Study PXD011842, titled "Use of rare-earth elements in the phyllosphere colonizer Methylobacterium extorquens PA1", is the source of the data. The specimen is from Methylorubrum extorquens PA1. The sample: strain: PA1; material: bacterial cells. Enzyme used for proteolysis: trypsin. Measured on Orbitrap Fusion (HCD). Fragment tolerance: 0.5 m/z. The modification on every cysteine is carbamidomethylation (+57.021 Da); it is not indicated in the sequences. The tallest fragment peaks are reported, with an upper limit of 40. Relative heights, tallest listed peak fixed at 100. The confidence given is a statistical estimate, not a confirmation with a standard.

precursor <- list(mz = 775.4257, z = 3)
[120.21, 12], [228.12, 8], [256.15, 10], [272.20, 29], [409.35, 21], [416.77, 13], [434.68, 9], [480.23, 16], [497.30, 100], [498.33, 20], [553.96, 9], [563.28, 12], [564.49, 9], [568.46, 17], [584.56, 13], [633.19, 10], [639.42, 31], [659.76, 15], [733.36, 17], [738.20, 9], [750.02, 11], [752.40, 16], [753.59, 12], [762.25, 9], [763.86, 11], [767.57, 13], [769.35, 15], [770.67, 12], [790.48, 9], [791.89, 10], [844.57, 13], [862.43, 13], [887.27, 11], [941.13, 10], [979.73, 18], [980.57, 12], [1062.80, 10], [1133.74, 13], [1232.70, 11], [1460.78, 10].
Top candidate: ALASYGLDAAAEVLGGILAAPPQR (fairly confident, 90%)
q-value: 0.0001
Measured neutral mass: 2323.255 Da
Marked peaks:
y(4)	497.30
y(5) +A	568.46
y(6) +A	639.42
y(7) +L	752.40
y(10) +GGI	979.73
y(16) 2+	767.57
b(3) +ALA	256.15
b(6) +SYG	563.28
b(9) +LDA	862.43
b(12) +AAE	1133.74
b(13) +V	1232.70
y(4)-NH3	480.23
b(9)-H2O	844.57
a(3)	228.12
y(4) isotope	498.33
y(10) isotope	980.57